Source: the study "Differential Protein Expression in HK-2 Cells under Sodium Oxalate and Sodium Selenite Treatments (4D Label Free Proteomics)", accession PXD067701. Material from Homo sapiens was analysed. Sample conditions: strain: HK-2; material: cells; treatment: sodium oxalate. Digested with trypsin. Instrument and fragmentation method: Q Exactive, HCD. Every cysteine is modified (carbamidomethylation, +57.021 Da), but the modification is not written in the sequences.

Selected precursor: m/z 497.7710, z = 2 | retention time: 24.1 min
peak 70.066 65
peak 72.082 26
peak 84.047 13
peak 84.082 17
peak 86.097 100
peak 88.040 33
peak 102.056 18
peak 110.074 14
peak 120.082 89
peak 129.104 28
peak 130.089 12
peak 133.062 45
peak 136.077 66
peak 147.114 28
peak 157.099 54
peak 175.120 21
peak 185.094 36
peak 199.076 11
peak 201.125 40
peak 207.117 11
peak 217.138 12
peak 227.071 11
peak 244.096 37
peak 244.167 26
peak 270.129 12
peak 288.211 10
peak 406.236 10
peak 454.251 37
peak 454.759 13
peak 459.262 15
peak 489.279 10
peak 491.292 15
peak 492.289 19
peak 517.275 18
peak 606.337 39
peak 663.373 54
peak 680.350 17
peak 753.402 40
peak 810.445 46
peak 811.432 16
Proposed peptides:
#1 SPFGSITSAK - very high, 99%
Modified residues: none
Elemental formula: C44H71N11O15
Monoisotopic mass: 993.5131 Da
Precursor error: +14.4 ppm
Bond coverage: 5 of 9
Source protein: Polyadenylate-binding protein 4 (PABPC4, Q13310)
Position in protein: 315-324
Organism: Homo sapiens
Specificity: one end was not made by the enzyme
Order not shown by the fragments: G4-I6, T7-A9
Identified fragments:
  147.114 y1+
  406.236 y4+
  663.373 y7+
  810.445 y8+
  454.251 y9++
  185.094 b2+
  129.104 y1-H2O+
  130.089 y1-NH3+
  201.125 y2-NH3+
  157.099 a2+
  70.066 imm P
  84.082 imm K-NH3
  86.097 imm L/I
  120.082 imm F